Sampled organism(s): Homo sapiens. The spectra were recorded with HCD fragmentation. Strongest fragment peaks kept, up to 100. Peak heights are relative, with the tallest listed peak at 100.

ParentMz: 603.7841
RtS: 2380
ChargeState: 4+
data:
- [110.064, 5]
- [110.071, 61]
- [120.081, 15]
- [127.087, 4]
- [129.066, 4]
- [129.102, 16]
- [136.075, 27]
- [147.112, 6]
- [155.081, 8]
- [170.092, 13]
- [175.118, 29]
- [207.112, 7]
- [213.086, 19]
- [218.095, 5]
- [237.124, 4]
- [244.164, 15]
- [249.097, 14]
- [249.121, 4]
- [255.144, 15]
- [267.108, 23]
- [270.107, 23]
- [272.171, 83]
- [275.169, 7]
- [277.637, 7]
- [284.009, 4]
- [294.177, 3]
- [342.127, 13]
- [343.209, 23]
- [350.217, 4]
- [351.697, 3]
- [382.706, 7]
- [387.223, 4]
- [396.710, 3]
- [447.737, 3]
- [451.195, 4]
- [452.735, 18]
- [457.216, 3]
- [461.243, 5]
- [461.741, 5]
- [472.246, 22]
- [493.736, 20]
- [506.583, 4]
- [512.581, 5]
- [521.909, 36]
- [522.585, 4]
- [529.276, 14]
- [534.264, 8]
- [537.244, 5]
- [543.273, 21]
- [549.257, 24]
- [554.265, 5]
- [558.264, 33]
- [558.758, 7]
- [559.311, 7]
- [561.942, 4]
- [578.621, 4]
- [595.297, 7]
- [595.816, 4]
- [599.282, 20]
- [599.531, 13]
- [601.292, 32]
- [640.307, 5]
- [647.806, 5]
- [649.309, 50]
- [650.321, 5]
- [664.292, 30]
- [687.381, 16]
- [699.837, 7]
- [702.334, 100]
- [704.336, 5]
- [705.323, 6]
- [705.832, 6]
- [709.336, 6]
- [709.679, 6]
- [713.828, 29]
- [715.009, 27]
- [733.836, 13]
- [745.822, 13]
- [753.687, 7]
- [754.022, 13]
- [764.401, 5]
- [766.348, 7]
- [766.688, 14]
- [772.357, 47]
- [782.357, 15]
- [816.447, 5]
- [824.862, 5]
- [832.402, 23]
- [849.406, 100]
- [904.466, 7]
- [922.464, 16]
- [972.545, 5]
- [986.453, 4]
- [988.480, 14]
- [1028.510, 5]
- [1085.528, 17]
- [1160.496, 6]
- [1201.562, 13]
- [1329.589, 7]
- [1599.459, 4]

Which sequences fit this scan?
PGDQRPLGTYPDEHFTEEAPR 99%

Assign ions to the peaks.
mz,ion
175.118,y1
272.171,y2
343.209,y3
472.246,y4
601.292,y5
702.334,y6
849.406,y7
986.453,y8
493.736,y8²⁺
558.264,y9²⁺
664.292,y11²⁺
745.822,y12²⁺
824.862,y14²⁺
715.009,y18³⁺
772.357,y20³⁺
155.081,b2
270.107,b3
554.265,b5
277.637,b5²⁺
764.401,b7
382.706,b7²⁺
922.464,b9
461.741,b9²⁺
1085.528,b10
543.273,b10²⁺
649.309,b12²⁺
713.828,b13²⁺
782.357,b14²⁺
521.909,b14³⁺
255.144,y2-NH3
549.257,y9-H2O²⁺
537.244,b5-NH3
904.466,b9-H2O
452.735,b9-H2O²⁺
534.264,b10-H2O²⁺
640.307,b12-H2O²⁺
705.323,b13-NH3²⁺
127.087,a2
599.282,p-H2O⁴⁺
599.531,p-NH3⁴⁺
213.086,internal PD
249.097,internal EH-H2O
249.121,internal FT
267.108,internal EH
342.127,internal PDE
457.216,internal GDQR
110.071,imm(H)
120.081,imm(F)
136.075,imm(Y)